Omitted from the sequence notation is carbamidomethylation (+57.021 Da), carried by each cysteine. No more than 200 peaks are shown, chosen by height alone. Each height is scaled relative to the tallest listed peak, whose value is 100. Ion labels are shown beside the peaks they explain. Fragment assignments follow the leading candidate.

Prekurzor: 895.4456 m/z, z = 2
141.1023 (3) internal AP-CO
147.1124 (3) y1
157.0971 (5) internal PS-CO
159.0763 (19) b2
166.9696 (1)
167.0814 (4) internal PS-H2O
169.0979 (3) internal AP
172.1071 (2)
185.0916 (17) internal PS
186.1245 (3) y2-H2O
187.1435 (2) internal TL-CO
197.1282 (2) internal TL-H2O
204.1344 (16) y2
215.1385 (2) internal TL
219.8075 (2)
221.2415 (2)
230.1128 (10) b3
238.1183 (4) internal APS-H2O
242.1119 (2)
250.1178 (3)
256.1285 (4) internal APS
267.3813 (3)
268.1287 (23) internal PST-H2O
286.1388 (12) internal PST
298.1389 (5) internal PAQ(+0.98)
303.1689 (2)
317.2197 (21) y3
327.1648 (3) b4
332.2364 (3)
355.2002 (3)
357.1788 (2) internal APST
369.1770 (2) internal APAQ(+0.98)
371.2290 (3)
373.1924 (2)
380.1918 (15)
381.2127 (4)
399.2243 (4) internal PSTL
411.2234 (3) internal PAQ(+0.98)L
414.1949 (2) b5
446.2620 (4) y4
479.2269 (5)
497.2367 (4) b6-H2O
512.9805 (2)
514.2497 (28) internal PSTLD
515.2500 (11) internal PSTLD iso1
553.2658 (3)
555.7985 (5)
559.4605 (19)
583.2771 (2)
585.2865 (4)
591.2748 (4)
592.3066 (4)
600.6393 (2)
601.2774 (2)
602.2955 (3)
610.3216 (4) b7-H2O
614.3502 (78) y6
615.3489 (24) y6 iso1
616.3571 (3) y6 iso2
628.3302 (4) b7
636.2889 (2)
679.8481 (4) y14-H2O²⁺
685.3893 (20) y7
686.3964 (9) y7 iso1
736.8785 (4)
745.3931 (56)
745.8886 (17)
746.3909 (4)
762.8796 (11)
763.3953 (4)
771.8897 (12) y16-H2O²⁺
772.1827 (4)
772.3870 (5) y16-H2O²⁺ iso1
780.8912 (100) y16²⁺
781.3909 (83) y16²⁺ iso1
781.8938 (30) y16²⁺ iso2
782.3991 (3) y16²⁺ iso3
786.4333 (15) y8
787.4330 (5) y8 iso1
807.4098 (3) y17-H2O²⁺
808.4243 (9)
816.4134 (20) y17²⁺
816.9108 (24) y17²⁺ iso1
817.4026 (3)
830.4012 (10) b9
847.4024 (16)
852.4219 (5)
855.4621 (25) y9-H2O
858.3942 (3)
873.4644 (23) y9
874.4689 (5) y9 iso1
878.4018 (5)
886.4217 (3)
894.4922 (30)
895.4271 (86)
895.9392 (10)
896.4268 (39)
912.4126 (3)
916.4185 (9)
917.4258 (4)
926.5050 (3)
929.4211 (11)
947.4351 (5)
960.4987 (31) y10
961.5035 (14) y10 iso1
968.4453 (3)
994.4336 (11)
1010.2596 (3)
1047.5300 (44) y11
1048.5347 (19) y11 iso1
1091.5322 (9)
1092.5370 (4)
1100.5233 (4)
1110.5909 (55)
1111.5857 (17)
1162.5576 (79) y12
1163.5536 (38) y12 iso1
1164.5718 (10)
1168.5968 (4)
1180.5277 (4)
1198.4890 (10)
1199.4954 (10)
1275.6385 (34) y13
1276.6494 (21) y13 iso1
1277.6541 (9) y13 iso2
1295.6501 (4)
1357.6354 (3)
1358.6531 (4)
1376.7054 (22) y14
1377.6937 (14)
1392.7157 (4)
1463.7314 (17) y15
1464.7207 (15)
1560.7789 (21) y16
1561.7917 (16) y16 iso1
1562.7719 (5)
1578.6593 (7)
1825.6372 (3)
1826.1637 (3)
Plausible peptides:
* SAAPSTLDSSSTAPAQ(+0.98)LGK (firm, 99%)
PTMs: deamidation on Q16 | Precursor mass error: +1.4 ppm | Intensity explained: 63% | Bond coverage: 16 of 18 | Organism: Homo sapiens | Residues the ladder does not order: S1-A2, P14-A15

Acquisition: Derived from Homo sapiens. Recorded for this sample: strain: NB4; material: cells; medium: RPMI-1640; method: label-free nanoLC-MS/MS, Q Exactive, Top10 HCD. Digest: trypsin. The method of fragmentation was HCD.